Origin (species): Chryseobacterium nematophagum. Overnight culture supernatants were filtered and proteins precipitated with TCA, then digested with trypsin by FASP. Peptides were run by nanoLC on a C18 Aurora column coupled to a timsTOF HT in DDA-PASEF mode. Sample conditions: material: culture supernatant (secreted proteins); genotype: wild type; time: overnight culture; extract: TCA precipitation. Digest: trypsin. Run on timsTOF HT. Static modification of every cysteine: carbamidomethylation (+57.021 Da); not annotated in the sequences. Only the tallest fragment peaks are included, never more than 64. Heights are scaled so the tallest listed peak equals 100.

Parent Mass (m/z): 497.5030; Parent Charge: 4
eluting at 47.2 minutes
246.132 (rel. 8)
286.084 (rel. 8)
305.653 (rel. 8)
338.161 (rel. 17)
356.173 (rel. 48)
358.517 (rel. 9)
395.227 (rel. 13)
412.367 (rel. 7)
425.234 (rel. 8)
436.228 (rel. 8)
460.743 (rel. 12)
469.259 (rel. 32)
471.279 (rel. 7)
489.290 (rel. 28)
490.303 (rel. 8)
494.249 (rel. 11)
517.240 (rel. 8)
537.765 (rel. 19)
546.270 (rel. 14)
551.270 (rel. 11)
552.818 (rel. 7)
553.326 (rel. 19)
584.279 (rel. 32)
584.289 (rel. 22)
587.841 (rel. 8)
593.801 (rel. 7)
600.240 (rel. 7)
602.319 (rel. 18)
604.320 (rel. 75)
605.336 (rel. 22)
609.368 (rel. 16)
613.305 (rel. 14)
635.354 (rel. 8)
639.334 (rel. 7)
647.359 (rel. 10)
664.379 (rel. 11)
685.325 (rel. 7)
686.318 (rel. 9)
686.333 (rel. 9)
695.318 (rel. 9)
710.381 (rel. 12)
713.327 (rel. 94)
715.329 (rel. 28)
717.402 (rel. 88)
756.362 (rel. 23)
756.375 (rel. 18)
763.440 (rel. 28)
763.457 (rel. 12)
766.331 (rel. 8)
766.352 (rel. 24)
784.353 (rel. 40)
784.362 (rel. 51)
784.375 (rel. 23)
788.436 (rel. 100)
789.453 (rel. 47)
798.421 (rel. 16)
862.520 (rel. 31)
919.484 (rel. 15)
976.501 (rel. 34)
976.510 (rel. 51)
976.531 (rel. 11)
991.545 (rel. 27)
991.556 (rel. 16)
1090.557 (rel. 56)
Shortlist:
#1 AFHIDEALNGMAIDKWR | confident
PTMs: none; Error: +2.4 ppm; Share of listed intensity explained: 53%; Bonds covered: 13 of 16; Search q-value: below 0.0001; Measured neutral mass: 1985.983 Da
Matched peaks: 788.436: y6; 713.327: b6; 717.402: y5; 604.320: y4; 1090.557: y9; 784.362: b7; 356.173: b3; 976.501: y8; 469.259: b4; 584.279: b5; 489.290: y3; 766.352: b7-18; 756.362: a7; 602.319: y10(2+); 338.161: b3-18; 919.484: y7; 695.318: b6-18; 471.279: y3-18; 593.801: y10-17(2+); 639.334: y16(3+); 685.325: a6